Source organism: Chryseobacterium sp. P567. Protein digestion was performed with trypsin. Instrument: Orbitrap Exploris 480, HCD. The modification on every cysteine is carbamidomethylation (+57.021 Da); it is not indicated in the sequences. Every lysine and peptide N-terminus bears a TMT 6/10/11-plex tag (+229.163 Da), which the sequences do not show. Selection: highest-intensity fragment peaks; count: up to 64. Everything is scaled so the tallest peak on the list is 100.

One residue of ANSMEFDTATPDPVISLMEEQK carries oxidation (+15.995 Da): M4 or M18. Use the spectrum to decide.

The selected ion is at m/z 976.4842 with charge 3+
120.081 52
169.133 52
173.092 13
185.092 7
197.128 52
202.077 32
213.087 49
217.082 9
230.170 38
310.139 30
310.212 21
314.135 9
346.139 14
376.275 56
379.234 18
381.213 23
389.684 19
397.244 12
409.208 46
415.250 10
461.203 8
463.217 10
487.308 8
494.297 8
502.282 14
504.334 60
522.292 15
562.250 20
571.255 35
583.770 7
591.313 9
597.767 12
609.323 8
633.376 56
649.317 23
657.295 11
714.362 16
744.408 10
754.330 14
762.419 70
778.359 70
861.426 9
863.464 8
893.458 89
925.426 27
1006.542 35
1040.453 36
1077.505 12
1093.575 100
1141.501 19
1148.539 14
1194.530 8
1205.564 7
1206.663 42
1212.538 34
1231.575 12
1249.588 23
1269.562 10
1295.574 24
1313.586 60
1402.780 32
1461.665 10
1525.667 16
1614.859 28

Agreement with b5 at 778.359, y7 at 1093.575 and b10 at 1313.586 is found for M4 but not for M18. The peptide is ANSM[+15.9949]EFDTATPDPVISLMEEQK; the site is M4.

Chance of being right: 99%
Fragment assignments: 120.081 is F immonium; 169.133 is internal-PV-CO; 173.092 is internal-TA; 185.092 is internal-PD-CO; 197.128 is internal-PV; 213.087 is internal-PD; 217.082 is internal-DT; 230.170 is whole tag; 310.139 is internal-PDP; 310.212 is internal-PVI; 314.135 is internal-TPD; 376.275 is y1; 397.244 is internal-PVIS; 409.208 is internal-PDPV; 415.250 is b2; 461.203 is internal-SLME; 487.308 is y2-NH3; 502.282 is b3; 504.334 is y2; 522.292 is internal-PDPVI; 609.323 is internal-PDPVIS; 633.376 is y3; 649.317 is b4; 714.362 is b5-CH4SO; 744.408 is y4-H2O; 762.419 is y4; 778.359 is b5; 861.426 is b6-CH4SO; 893.458 is y5; 925.426 is b6; 1006.542 is y6; 1040.453 is b7; 1077.505 is b8-CH4SO; 1093.575 is y7; 1141.501 is b8; 1148.539 is b9-CH4SO; 1194.530 is b9-H2O; 1206.663 is y8; 1212.538 is b9; 1249.588 is b10-CH4SO; 1295.574 is b10-H2O; 1313.586 is b10; 1402.780 is y10; 1461.665 is b12-CH4SO; 1525.667 is b12; 1614.859 is y12